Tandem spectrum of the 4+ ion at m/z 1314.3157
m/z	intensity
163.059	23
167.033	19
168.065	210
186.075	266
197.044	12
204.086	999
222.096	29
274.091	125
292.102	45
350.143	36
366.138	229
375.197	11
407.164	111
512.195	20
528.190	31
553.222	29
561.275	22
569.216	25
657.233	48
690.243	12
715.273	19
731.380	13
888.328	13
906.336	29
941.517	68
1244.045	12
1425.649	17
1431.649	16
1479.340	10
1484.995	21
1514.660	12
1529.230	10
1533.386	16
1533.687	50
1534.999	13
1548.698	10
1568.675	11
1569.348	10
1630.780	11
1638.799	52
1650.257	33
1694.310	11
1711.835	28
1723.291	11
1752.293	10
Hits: unknown

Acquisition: Digestion protease: trypsin. Fragmentation used: HCD.